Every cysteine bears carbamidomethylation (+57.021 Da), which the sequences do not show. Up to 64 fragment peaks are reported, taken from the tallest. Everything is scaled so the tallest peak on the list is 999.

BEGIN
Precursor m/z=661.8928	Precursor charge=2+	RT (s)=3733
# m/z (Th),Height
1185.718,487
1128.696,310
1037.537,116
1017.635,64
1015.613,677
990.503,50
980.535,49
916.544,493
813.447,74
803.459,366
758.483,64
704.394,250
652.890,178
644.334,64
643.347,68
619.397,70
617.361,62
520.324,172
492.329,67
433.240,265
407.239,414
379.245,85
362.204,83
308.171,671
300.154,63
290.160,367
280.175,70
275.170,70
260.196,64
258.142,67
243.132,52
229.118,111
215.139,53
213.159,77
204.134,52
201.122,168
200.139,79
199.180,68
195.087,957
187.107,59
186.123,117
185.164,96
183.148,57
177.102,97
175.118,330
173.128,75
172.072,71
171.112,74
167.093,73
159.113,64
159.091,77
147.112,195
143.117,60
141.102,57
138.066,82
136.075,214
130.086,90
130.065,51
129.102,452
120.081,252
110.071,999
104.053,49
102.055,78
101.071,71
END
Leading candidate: HGIVIVSSILER - 99%
Precursor error: -0.6 ppm
Share of listed intensity explained: 70%
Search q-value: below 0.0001
Source protein: Beta-ureidopropionase (100113520, A0A7M7G525)
Observed mass: 1321.771 Da
Order not fixed by the main ion series: S8-E11
Fragment assignments: 102.055 (immonium E); 110.071 (immonium H); 143.117 (internal GI-CO); 159.113 (internal VS-CO); 167.093 (a2); 171.112 (internal GI); 173.128 (internal SI-CO); 175.118 (y1); 185.164 (internal IV-CO); 187.107 (internal VS); 195.087 (b2); 201.122 (internal SI); 213.159 (internal IV); 215.139 (internal LE-CO); 243.132 (internal LE); 280.175 (a3); 290.160 (b3-H2O); 308.171 (b3); 379.245 (a4); 407.239 (b4); 492.329 (a5); 520.324 (b5); 617.361 (y5); 619.397 (b6); 652.890 (prec-H2O++); 704.394 (y6); 803.459 (y7); 916.544 (y8); 1015.613 (y9); 1128.696 (y10); 1185.718 (y11)

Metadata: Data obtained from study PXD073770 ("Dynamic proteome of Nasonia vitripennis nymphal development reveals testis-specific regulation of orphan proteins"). Biological source: Nasonia vitripennis. Digested with trypsin. Spectra from Q Exactive HF.